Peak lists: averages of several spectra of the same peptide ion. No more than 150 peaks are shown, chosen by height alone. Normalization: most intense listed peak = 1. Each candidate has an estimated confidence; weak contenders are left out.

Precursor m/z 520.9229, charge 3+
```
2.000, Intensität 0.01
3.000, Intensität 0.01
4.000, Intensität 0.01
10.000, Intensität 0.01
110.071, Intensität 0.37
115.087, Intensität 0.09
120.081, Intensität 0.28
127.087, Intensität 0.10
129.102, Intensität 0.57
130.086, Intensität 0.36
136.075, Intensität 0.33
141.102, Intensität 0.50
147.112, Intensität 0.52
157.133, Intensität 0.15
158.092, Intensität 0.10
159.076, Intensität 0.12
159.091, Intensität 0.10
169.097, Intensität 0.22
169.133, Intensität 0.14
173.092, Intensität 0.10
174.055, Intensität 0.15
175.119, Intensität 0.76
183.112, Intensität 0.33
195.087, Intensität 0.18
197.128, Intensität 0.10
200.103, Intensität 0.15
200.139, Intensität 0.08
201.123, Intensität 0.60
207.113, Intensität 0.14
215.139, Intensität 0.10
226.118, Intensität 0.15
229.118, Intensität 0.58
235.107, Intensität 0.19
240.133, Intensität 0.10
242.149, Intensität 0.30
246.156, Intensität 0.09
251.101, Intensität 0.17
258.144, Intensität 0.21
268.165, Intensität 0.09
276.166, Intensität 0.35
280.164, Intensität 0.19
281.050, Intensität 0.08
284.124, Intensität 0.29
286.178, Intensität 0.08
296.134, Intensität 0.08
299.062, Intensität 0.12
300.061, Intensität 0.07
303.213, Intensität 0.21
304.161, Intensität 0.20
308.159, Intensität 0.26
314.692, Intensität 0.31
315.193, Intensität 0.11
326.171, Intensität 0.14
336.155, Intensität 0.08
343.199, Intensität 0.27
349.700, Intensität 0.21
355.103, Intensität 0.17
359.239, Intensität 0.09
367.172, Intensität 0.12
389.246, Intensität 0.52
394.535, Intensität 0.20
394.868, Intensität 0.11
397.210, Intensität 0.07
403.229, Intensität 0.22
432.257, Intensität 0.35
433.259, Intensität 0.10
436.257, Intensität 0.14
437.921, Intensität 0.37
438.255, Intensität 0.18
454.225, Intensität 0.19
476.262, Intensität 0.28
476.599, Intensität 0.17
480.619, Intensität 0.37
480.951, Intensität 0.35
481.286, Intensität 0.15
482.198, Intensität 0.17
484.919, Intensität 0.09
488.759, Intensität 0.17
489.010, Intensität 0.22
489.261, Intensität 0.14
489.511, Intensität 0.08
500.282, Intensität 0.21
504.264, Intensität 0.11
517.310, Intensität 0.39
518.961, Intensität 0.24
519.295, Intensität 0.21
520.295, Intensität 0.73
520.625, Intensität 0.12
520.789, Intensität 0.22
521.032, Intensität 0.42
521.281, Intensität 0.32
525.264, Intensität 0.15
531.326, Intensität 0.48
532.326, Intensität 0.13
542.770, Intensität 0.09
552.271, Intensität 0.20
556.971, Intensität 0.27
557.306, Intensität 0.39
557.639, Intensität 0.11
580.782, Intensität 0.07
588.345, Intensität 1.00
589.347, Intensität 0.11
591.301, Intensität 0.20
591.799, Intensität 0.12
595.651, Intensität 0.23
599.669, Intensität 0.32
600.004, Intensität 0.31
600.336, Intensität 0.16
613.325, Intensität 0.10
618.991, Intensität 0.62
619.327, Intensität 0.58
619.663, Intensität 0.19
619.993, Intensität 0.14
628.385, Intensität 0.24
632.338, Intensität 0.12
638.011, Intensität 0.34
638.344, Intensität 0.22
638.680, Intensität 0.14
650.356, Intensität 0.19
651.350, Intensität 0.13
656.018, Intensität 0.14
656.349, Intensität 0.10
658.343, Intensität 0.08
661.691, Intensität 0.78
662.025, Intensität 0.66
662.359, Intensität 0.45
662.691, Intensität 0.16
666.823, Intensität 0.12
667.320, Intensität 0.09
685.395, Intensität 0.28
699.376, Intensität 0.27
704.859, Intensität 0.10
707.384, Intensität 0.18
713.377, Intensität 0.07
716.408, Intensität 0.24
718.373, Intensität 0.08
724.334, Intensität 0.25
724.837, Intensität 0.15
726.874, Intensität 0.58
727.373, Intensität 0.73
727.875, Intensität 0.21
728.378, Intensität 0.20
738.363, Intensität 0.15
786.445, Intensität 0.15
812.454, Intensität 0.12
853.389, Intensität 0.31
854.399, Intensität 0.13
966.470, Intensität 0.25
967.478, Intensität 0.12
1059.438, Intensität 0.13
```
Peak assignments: 147.112 [y(1) +K] | 504.264 [y(4) +DLE] | 738.363 [y(6) +YA] | 853.389 [y(7) +D] | 966.470 [y(8) +I] | 552.271 [y(9)++ +H] | 580.782 [y(10)++ +G] | 666.823 [y(12)++ +AT] | 724.334 [y(13)++ +D] | 229.118 [b(2) +ID] | 129.102 [y(1)-H2O] | 130.086 [y(1)-NH3] | 258.144 [y(2)-H2O] | 201.123 [a(2)] | 296.134 [internal TGH] | 367.172 [internal ATGH] | 110.071 [immonium H] | 136.075 [immonium Y] | 667.320 [y(12)++ M+1] | 724.837 [y(13)++ M+1] | 854.399 [y(7) M+1] | 967.478 [y(8) M+1]
Proposed peptides: {"IDATGHIDYADLEK": "99%"}
Chemical formula: C68H105N17O25
Theoretical neutral mass: 1559.7468 Da
Share of listed intensity explained: 17%
Protein match: Serine hydroxymethyltransferase (glyA, P0A825)
Position in protein: 147-160
Stretches of unproven order: A3-T4, Y9-A10, D11-E13

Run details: Sample source (organism): Escherichia coli. Tandem mass spectra were obtained by HCD.